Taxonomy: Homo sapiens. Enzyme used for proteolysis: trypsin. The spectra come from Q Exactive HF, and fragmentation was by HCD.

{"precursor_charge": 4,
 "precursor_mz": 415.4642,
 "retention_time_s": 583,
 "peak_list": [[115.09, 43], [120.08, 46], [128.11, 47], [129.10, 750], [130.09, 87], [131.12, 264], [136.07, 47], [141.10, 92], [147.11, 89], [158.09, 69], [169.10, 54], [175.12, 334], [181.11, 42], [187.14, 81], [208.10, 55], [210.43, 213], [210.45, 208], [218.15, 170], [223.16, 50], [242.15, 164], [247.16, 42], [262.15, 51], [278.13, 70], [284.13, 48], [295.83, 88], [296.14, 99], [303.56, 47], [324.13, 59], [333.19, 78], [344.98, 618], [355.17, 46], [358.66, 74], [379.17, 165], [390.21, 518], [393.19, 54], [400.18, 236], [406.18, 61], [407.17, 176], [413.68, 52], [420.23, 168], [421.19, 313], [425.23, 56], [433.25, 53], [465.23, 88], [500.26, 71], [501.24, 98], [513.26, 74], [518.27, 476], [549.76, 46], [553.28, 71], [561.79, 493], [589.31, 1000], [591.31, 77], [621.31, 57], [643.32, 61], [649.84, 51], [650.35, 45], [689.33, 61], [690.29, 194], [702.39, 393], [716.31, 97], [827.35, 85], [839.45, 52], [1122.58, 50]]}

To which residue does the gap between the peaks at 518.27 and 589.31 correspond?
The two peaks differ by 71.04; this matches alanine (A), residue mass 71.04.

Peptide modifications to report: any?
None.

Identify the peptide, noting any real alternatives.
LQSAHPGEHLAQGASR
Chance of being right: 99%
Also possible: none found

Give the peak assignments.
y1+ at 175.12; y2+ at 262.15; y3+ at 333.19; y4+ at 390.21; y5+ at 518.27; y6+ at 589.31; y7+ at 702.39; y8+ at 839.45; y8++ at 420.23; y10++ at 513.26; y11++ at 561.79; b2+ at 242.15; y1-NH3+ at 158.09; y5-H2O+ at 500.26; y5-NH3+ at 501.24; y11-NH3++ at 553.28; y12-H2O++ at 621.31; SAH-H2O internal at 278.13; PGE internal at 284.13; SAH internal at 296.14; GEH internal at 324.13; HPGE internal at 421.19

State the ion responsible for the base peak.
That's y6+ at m/z 589.31, in other words the last 6 residues (AQGASR), charge 1+.